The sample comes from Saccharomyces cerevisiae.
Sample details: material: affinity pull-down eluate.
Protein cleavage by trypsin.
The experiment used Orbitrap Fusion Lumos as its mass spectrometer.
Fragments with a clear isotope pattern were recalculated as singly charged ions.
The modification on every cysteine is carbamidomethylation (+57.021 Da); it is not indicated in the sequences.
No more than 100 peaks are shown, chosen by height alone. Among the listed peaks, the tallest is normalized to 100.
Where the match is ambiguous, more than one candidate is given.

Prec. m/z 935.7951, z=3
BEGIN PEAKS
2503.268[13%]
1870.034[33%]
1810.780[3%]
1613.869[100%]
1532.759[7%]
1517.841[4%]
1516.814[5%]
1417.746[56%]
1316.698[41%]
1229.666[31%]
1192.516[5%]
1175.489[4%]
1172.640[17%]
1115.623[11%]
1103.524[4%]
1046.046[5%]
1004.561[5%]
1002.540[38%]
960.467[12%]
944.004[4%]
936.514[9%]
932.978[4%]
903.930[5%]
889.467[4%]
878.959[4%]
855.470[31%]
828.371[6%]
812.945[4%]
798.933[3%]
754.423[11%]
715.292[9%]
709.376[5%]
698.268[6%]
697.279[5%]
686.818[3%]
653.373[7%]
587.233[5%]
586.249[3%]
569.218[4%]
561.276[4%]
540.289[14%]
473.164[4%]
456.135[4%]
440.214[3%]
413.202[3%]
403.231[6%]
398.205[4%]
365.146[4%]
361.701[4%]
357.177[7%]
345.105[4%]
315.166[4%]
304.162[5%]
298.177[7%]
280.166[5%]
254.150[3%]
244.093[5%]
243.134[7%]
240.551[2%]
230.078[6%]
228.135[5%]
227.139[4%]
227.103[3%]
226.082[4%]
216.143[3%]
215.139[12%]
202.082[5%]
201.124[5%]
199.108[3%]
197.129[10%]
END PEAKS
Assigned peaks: y2 +ER 304.162, y3 +V 403.231, y4 +H 540.289, y5 +I 653.373, y6 +T 754.423, y7 +T 855.470, y8 +F 1002.540, y9 +L 1115.623, y10 +G 1172.640, y11 +G 1229.666, y12 +S 1316.698, y13 +T 1417.746, y13 2+ 709.376, y14 +V 1516.814, y15 +P 1613.869, y19 2+ 1046.046, b2 +LE 243.134, b3 +N 357.177, b5 +DD 587.233, b6 +Q 715.292, b7 +I 828.371, b10 +NSY 1192.516, b5-H2O 569.218, b6-H2O 697.279, b6-NH3 698.268, b10-NH3 1175.489, a2 215.139, int(PV) 197.129, int(VT) 201.124, int(NS) 202.082, int(EN-H2O) 226.082, int(IN) 228.135, int(ND) 230.078, int(EN) 244.093, int(PVT-H2O) 280.166, int(PVT) 298.177, int(INS) 315.166, int(NDD) 345.105, int(NSY) 365.146, int(NDDQ) 473.164, a2 iso1 216.143
Sequence: LENDDQINSYPVTSGGLFTTIHVER (99%)
Modifications: none | Chemical formula: C122H189N33O43 | Calculated mass: 2804.3617 Da | Error: +0.6 ppm | Explained intensity: 77% | Cleavages seen: 19 of 24 | Species: Saccharomyces cerevisiae | Order not fixed by the main ion series: L1-E2, N8-Y10, E24-R25